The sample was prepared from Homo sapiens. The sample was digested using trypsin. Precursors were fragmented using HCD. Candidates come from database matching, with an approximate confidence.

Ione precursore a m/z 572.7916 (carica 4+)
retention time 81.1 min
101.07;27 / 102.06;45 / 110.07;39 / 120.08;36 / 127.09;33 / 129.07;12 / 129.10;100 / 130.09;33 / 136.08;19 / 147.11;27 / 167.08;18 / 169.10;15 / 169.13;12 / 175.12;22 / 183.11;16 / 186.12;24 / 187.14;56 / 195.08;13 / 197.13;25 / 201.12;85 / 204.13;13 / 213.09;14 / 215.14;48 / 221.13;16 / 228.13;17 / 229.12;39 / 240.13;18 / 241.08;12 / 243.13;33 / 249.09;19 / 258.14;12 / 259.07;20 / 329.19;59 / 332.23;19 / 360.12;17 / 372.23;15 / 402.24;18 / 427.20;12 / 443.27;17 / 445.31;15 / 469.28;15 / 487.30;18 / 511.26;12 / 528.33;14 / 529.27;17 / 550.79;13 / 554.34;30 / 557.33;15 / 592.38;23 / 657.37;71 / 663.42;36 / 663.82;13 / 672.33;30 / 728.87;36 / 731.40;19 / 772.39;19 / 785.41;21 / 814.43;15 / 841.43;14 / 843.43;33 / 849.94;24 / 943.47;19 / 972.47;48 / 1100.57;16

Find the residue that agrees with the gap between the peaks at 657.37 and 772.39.
The separation is 115.02, consistent with aspartate (D) at residue mass 115.03.

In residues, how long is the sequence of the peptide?
Residues: 20.

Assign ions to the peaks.
E immonium = 102.06; y_1-H2O = 129.10; y_1-NH3 = 130.09; y_1 = 147.11; y_2-H2O = 186.12; a_2 = 201.12; y_2 = 204.13; b_2 = 229.12; y_3-NH3 = 258.14; y_6 2+ = 329.19; y_4 = 372.23; y_5 = 528.33; y_10 2+ = 550.79; y_6 = 657.37; y_12-NH3 2+ = 663.82; y_12 2+ = 672.33; y_13 2+ = 728.87; y_7 = 772.39; y_14 2+ = 785.41; y_8 = 843.43; y_15 2+ = 849.94; y_9 = 972.47; y_10 = 1100.57

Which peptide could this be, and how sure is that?
VEM(+15.99)TLEILNEKEADERPAGK
How sure: 99%
Lower-ranked matches: nothing close

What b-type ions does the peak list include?
b2.

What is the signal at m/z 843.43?
mz=843.43; ion=y_8; description=the last 8 residues (ADERPAGK), charge 1+

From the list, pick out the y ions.
y1, y2, y4, y5, y6, y7, y8, y9, y10, y12, y13, y14 and y15.

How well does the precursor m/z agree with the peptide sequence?
The mass error is +0.3 ppm, as the calculated m/z is 572.7914.